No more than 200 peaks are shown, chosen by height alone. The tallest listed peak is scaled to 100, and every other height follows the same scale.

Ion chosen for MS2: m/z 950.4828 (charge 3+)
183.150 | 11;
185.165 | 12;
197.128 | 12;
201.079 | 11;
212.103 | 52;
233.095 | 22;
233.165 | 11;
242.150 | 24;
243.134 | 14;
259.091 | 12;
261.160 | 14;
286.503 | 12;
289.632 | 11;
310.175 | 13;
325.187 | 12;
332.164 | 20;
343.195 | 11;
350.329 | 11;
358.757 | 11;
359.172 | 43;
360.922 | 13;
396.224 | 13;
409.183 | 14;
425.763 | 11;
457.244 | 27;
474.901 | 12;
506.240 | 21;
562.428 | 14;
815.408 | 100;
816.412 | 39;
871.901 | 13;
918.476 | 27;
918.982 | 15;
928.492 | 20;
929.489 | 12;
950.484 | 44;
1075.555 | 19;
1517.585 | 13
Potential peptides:
* GLATAGYNDDLAKLEEIFLPNFFYK [good]
Mods: none
Chemical formula: C135H197N29O39
Monoisotopic mass: 2848.4323 Da
Cleavages seen: 7 of 24
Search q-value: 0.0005
Protein: DUF2971 domain-containing protein (CT1589, Q8KC37)
Location: 7-31
Protein's organism: Chlorobaculum tepidum
Peak labels: 242.150 b3, 310.175 y2, 325.187 b4-18, 343.195 b4, 359.172 internal-PNF, 396.224 b5-18, 409.183 internal-NFF, 457.244 y3, 506.240 internal-PNFF, 815.408 y6, 816.412 y6+i, 928.492 y7, 929.489 y7+i, 950.484 precursor(3+), 1075.555 y8

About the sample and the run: Sample from Chlorobaculum tepidum TLS. Recorded for this sample: material: whole cell lysate; time: 20 hours post incubation. The digesting enzyme was trypsin. The data were collected using HCD fragmentation.